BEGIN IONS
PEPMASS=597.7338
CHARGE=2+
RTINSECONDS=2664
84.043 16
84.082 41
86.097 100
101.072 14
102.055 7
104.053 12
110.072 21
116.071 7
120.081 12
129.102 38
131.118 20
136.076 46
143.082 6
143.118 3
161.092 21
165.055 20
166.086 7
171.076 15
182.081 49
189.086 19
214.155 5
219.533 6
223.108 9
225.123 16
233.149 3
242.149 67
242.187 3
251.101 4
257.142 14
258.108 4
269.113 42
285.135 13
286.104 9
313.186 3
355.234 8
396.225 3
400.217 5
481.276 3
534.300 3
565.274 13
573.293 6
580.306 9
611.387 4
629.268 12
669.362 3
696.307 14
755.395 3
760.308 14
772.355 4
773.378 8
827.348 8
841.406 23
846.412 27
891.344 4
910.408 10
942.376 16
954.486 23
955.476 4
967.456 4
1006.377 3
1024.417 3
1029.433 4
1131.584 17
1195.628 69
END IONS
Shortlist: {"TSDMMGRM(ox)SY": "85%", "TSDMM(ox)GRMSY": "10%"}
Too few site-determining ions to place the modification firmly.
Modified residues: oxidation on M8; Chemical formula: C46H75N13O18S3; Calculated monoisotopic mass: 1193.4515 Da; Precursor mass error: +1.3 ppm; Species: Homo sapiens; Order not fixed by the main ion series: T1-S2, G6-M8
Peak identities under the best match: 182.08 = y1; 269.11 = y2; 629.27 = y5; 760.31 = y6; 891.34 = y7; 1006.38 = y8; 189.09 = b2; 251.10 = y2-18; 565.27 = y5-64; 696.31 = y6-64; 827.35 = y7-64; 942.38 = y8-64; 171.08 = b2-18; 286.10 = b3-18; 161.09 = a2; 104.05 = imm M; 136.08 = imm Y

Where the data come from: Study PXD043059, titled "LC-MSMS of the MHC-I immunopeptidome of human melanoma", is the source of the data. The sample originates from Homo sapiens. The sample: extract: MHC class I immunoprecipitated peptides. The workflow contained no protease digestion step. The mass spectrometer was orbitrap.